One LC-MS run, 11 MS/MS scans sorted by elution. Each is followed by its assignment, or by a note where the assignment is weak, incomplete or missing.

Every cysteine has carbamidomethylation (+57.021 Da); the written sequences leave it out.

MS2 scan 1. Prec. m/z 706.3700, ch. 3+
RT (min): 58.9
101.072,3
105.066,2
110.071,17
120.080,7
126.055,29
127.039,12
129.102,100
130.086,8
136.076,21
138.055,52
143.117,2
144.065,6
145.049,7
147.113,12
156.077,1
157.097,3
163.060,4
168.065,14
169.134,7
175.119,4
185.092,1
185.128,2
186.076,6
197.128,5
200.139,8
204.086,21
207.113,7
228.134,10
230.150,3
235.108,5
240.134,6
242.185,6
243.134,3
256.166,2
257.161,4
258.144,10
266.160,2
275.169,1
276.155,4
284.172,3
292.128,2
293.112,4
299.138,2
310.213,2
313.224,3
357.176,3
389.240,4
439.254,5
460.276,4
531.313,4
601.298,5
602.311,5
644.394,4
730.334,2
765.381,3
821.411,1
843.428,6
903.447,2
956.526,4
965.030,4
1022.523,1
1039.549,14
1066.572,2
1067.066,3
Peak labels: y1 +K 147.113; y2 +Q 275.169; y4 +YY 601.298; y5 +E 730.334; y6 +L 843.428; y8 +PV 1039.549; b2 +LK 242.185; b3 +A 313.224; y1-H2O 129.102; y1-NH3 130.086; y2-H2O 257.161; y2-NH3 258.144; y8-NH3 1022.523; imm. Q 101.072; imm. Y 136.076
Assignment: LKAYEDQTKPVLEYYQK as its M+1 isotope, 0.85
PTMs: none | Explained intensity: 39%

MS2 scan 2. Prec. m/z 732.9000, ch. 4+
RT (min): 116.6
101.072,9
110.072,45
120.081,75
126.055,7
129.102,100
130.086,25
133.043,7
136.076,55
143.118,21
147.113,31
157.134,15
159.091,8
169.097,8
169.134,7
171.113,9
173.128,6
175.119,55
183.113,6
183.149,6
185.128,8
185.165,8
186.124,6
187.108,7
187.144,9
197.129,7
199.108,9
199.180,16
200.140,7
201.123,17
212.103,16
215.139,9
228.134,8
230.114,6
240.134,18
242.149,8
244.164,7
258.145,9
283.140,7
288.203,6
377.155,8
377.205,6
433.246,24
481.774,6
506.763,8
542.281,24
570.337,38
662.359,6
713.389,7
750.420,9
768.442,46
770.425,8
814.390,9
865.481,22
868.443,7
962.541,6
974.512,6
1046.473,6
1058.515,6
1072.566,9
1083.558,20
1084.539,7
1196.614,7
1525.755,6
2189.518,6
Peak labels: y1 +R 175.119; y2 +L 288.203; y5 +PGQ 570.337; y7 +PT 768.442; y8 +P 865.481; y8 2+ 433.246; y9 +P 962.541; y9 2+ 481.774; b8 2+ 506.763; b9 +A 1083.558; b9 2+ 542.281; y7-H2O 750.420; b17-H2O 2+ 974.512; a2 215.139; IA-CO internal 157.134; AP internal 169.097; PT-CO internal 171.113; SI-CO internal 173.128; SI-H2O internal 183.113; IA internal 185.128; PT internal 199.108; SI internal 201.123; EK-H2O internal 240.134; QL internal 242.149; EK internal 258.145; PGQ internal 283.140; imm. Q 101.072; imm. H 110.072; imm. F 120.081
Assignment: ELHRFESIAIAQEKLEAPPPTPGQLR as its M+1 isotope, 0.90
PTMs: none | Explained intensity: 53%

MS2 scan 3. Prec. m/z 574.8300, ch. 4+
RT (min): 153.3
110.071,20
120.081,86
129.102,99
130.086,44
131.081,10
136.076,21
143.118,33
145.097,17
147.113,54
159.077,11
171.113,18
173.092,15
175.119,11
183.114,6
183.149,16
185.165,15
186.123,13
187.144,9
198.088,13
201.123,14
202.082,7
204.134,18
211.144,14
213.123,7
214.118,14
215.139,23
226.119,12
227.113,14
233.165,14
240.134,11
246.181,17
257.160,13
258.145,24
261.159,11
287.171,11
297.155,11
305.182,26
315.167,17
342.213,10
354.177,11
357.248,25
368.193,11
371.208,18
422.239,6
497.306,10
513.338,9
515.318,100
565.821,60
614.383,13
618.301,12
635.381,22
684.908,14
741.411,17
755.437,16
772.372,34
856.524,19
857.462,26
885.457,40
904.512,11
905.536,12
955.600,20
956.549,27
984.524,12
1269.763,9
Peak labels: y1 +K 147.113; y2 +G 204.134; y3 +T 305.182; y5 +PL 515.318; y6 +V 614.383; y8 +NK 856.524; y9 +V 955.600; y13 1269.763; y13 2+ 635.381; y14 2+ +V 684.908; b3 +GGV 214.118; y1-H2O 129.102; y1-NH3 130.086; y3-H2O 287.171; y4-NH3 2+ 201.123; y5-H2O 497.306; y20-NH3 2+ 904.512; b5-H2O 354.177; a3 186.123; VSA-H2O internal 240.134; VSA internal 258.145; GVSA internal 315.167; VNK internal 342.213
Assignment: GGVSAVAGGVTAVGSAVVNKVPLTGK as its M+1 isotope, 0.90
PTMs: none | Explained intensity: 43%

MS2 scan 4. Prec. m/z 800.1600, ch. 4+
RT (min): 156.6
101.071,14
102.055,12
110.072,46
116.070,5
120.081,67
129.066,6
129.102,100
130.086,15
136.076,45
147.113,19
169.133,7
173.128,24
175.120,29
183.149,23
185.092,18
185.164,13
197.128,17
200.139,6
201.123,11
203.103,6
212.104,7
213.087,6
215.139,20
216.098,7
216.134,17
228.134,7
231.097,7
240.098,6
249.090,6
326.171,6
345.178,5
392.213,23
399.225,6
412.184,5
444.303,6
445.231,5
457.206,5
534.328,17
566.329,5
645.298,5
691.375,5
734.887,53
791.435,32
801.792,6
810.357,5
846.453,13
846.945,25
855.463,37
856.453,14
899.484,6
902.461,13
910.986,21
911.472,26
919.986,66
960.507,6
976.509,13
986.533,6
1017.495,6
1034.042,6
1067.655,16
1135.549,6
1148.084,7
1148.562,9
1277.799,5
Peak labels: y1 +R 175.120; y3 +LR 444.303; y9 2+ 566.329; y11 2+ +SY 691.375; y12 2+ +S 734.887; y13 2+ +I 791.435; y14 2+ +Q 855.463; y15 2+ +E 919.986; y17 2+ +N(+0.98)I 1034.042; y19 2+ +DN 1148.562; b2 +SK 216.134; b3 +E 345.178; b9 1017.495; y7-NH3 899.484; y8-NH3 986.533; y14-H2O 2+ 846.453; y14-NH3 2+ 846.945; y15-H2O 2+ 910.986; y15-NH3 2+ 911.472; IS-CO internal 173.128; TT-H2O internal 185.092; LT-H2O internal 197.128; IS internal 201.123; TT internal 203.103; TE-H2O internal 213.087; LT internal 215.139; TE internal 231.097; ELTT internal 445.231; imm. Q 101.071; imm. E 102.055; imm. Y 136.076
Assignment: SKELTTEIDNN(+0.98)IEQISSYKSEITELRR, 0.75; else SKELTTEIDN(+0.98)NIEQISSYKSEITELRR, 0.20
Positional isomers that this scan does not fully resolve.

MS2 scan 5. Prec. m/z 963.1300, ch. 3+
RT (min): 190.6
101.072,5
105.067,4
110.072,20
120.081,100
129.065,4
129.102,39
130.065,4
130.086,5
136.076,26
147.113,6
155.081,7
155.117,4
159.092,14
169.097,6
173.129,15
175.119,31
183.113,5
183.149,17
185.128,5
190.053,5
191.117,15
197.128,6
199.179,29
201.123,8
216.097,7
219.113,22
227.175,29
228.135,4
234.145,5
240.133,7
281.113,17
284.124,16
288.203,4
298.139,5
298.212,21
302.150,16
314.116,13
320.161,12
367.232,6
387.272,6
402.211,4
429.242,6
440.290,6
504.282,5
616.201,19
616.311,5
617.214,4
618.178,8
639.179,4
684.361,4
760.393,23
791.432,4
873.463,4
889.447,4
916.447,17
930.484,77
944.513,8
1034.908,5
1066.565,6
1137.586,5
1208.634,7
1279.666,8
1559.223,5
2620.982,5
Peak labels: y1 +R 175.119; y2 +I 288.203; y3 +V 387.272; y8 760.393; y10 +AL 944.513; y18 2+ 930.484; b2 +FA 219.113; b3 +T 320.161; b3-H2O 302.150; a2 191.117; TV-CO internal 173.129; TV-H2O internal 183.113; AL internal 185.128; TV internal 201.123; imm. F 120.081; imm. Y 136.076
Assignment: FATVQ(+0.98)YSDDPRTEFGLDALGSGGDVIR, 0.80; else FATVQYSDDPRTEFGLDALGSGGDVIR as its M+1 isotope, 0.10
The 1 Da shift has two readings: isotope or deamidation.

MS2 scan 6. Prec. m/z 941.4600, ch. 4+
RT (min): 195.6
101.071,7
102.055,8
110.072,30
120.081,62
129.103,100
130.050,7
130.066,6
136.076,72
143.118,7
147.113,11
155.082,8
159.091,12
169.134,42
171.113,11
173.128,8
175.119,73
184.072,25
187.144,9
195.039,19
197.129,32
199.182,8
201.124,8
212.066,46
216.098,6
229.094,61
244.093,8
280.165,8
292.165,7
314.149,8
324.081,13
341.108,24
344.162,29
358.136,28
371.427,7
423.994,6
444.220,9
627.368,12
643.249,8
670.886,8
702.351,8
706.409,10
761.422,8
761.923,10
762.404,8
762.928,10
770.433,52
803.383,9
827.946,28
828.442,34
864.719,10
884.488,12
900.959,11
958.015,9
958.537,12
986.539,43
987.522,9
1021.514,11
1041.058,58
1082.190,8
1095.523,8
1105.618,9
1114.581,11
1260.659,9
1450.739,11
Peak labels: y1 +R 175.119; y4 +PGD 444.220; y12 2+ 627.368; y13 2+ +S 670.886; y14 2+ +A 706.409; y15 2+ +Q 770.433; y16 2+ +D 827.946; y17 2+ +L 884.488; y18 2+ +F 958.015; y19 2+ +G 986.539; y27 3+ 1021.514; b2 +NN 229.094; b3 +E 358.136; y15-H2O 2+ 761.422; y15-NH3 2+ 761.923; y21-H2O 2+ 1105.618; b2-NH3 212.066; b3-NH3 341.108; AV-CO internal 143.118; PG internal 155.082; PV-CO internal 169.134; AV internal 171.113; PV internal 197.129; ASG internal 216.098; NE internal 244.093; YK internal 292.165; PVM(+15.99) internal 344.162; imm. Q 101.071; imm. E 102.055; imm. F 120.081; imm. Y 136.076; y16 2+ M+1 828.442
Assignment: NNEPVM(+15.99)YTYDEYKKGFLDQASGSAVLLLRPGDR, 0.90
PTMs: oxidation on M6 | Explained intensity: 62%

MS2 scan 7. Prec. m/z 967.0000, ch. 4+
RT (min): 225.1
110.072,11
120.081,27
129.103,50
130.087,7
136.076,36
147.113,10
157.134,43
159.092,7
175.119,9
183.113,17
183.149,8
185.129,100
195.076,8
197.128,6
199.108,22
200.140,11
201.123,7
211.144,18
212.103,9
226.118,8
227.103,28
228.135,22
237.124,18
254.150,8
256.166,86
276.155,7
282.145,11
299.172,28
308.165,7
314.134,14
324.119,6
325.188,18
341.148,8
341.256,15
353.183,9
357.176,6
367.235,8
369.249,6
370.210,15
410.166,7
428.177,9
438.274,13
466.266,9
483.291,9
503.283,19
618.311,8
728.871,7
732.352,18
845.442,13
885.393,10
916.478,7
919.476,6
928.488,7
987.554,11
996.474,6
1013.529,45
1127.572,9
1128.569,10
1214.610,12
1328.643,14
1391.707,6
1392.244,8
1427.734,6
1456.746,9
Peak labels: y1 +K 147.113; y2 +E 276.155; y4 +NL 503.283; y5 +D 618.311; y6 +N 732.352; y7 +L 845.442; y8 +A 916.478; y9 +P 1013.529; y10 +N 1127.572; y11 +S 1214.610; y12 +N 1328.643; y13 +K 1456.746; y13 2+ 728.871; b2 +LA 185.129; b3 +A 256.166; b4 +L 369.249; b5 +N 483.291; y1-H2O 129.103; y1-NH3 130.087; b5-NH3 466.266; a2 157.134; a4 341.256; PE-CO internal 199.108; AK internal 200.140; NP internal 212.103; PE internal 227.103; LN internal 228.135; ALN internal 299.172; PES internal 314.134; LNP internal 325.188; NPE internal 341.148; NLE internal 357.176; AALN internal 370.210; NPES internal 428.177; imm. F 120.081; imm. Y 136.076; y10 M+1 1128.569
Assignment: LAALNPESNTAGLDIFAKFSAYIKNSNPALNDNLEK as its M+1 isotope, 0.60; else LAALNPESN(+0.98)TAGLDIFAKFSAYIKNSNPALNDNLEK, 0.25
The 1 Da shift has two readings: isotope or deamidation.

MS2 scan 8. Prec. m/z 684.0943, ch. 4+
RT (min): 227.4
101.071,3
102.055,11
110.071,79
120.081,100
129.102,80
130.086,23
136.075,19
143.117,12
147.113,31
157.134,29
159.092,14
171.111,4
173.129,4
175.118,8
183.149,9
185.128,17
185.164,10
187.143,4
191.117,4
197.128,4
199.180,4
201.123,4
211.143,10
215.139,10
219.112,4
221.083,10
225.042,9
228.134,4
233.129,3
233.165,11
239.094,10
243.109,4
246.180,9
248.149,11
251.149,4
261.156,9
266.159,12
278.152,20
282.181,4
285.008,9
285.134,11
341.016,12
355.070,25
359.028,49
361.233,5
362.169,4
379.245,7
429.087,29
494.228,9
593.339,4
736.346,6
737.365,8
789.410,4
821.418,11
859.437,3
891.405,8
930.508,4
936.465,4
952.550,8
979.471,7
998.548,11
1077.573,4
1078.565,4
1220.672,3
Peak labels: y1 +K 147.113; y2 +M 278.152; y4 +SE 494.228; y6 +EI 736.346; y8 +DK 979.471; y14 2+ 891.405; b2 +HK 266.159; b3 +L 379.245; b5 +VD 593.339; b8 +FVI 952.550; b13 2+ 821.418; y1-H2O 129.102; y1-NH3 130.086; b2-H2O 248.149; b3-H2O 361.233; VDF internal 362.169; imm. E 102.055; imm. H 110.071; imm. F 120.081
Assignment: HKLVDFVIHFM(+15.99)EEIDKEISEMK, 0.90
PTMs: oxidation on M11 | Explained intensity: 50%

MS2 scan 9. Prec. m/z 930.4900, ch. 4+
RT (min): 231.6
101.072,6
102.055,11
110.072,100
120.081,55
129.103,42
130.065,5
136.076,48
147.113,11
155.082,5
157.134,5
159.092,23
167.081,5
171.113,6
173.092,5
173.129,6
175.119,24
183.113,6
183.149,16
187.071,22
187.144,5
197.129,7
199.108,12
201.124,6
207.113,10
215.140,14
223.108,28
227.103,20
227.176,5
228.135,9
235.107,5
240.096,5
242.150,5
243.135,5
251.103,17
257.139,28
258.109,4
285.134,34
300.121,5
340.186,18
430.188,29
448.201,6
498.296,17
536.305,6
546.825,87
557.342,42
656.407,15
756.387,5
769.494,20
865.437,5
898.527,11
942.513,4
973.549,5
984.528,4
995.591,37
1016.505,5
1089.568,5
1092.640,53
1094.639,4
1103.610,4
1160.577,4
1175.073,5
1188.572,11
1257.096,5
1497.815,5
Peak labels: y1 +R 175.119; y5 557.342; y6 +V 656.407; y7 +I 769.494; y8 +E 898.527; y9 +P 995.591; y9 2+ 498.296; y10 +P 1092.640; y10 2+ 546.825; b2 +HF 285.134; b3 +Y 448.201; b18 2+ 1188.572; b19 2+ +H 1257.096; b3-H2O 430.188; a2 257.139; AT-H2O internal 155.082; GI internal 171.113; AT internal 173.092; EG internal 187.071; LT-CO internal 187.144; VP internal 197.129; PE-CO internal 199.108; LT internal 215.140; PE internal 227.103; IQ internal 242.150; EI internal 243.135; PEI internal 340.186; PPEIV internal 536.305; imm. Q 101.072; imm. E 102.055; imm. H 110.072; imm. F 120.081; imm. Y 136.076; imm. W 159.092
Assignment: HFYWYLTNEGIQYLRDYLHLPPEIVPATLR as its M+1 isotope, 0.90
PTMs: none | Explained intensity: 76%

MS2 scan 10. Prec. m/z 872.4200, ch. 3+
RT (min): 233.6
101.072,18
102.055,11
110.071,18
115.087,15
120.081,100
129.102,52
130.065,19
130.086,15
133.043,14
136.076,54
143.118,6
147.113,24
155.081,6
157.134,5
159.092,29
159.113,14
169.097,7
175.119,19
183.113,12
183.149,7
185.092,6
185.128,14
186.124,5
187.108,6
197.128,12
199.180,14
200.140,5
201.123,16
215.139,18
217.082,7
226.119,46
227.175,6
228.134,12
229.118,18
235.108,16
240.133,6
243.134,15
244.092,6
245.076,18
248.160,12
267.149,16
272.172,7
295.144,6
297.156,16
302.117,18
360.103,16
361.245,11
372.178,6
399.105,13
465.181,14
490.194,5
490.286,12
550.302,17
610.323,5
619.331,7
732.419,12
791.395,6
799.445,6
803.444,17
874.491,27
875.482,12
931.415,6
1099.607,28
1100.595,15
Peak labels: y1 +K 147.113; y2 +T 248.160; y3 +L 361.245; y4 +E 490.286; y5 +E 619.331; y6 +L 732.419; y7 +A 803.444; y8 +A 874.491; y10 +PQ 1099.607; y10 2+ 550.302; b2 +FF 295.144; y1-H2O 129.102; y1-NH3 130.086; a2 267.149; PQA internal 297.156; DED internal 360.103; LEE internal 372.178; PQAALE internal 610.323; imm. Q 101.072; imm. E 102.055; imm. F 120.081
Assignment: FFQ(+0.98)SFSDALIDEDPQAALEELTK, 0.60; else FFQSFSDALIDEDPQAALEELTK as its M+1 isotope, 0.25

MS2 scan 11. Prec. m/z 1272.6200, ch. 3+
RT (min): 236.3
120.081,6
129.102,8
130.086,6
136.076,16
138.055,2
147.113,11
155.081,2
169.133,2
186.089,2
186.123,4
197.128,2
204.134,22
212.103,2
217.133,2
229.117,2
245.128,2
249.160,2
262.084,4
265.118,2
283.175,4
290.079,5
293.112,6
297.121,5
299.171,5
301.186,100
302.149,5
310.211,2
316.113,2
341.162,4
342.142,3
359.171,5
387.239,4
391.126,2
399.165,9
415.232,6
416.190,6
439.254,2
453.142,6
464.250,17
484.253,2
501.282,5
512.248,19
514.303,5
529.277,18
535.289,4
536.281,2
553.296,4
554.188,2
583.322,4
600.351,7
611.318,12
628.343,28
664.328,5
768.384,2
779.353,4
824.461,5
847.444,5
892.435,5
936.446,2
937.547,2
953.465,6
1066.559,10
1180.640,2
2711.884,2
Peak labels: y1 +K 147.113; y2 +G 204.134; y3 +P 301.186; y4 +Y 464.250; y5 +A 535.289; y6 +E 664.328; y7 +D 779.353; y8 +L 892.435; b2 +NP 212.103; b3 +F 359.171; b4 +G 416.190; b5 +L 529.277; b6 +V 628.343; b8 +PV 824.461; b9 +L 937.547; b11 +EN 1180.640; y1-H2O 129.102; y1-NH3 130.086; y2-H2O 186.123; y3-H2O 283.175; b3-H2O 341.162; b3-NH3 342.142; b4-NH3 399.165; b5-NH3 512.248; b6-NH3 611.318; a5 501.282; a6 600.351; PG internal 155.081; VP-CO internal 169.133; QG internal 186.089; VP internal 197.128; PF-CO internal 217.133; LD internal 229.117; PF internal 245.128; TC internal 262.084; YE-CO internal 265.118; CE internal 290.079; YE internal 293.112; GQL internal 299.171; PFG internal 302.149; LVP internal 310.211; DEA internal 316.113; TCE internal 391.126; PFGL internal 415.232; PVLE internal 439.254; CEY internal 453.142; PFGLV internal 514.303; PVLEN internal 553.296; TCEY internal 554.188; imm. F 120.081; imm. Y 136.076
Assignment: NPFGLVPVLENSQGQLIYESAITCEYLDEAYPGK as its M+1 isotope, 0.80

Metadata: The sample originates from Homo sapiens. Sample conditions: material: primary fibroblasts; treatment: interleukin 1-beta; extract: cytoplasmic fraction; method: Q Exactive, data-dependent, label-free. Protease for the digest: trypsin. Fragmented by HCD.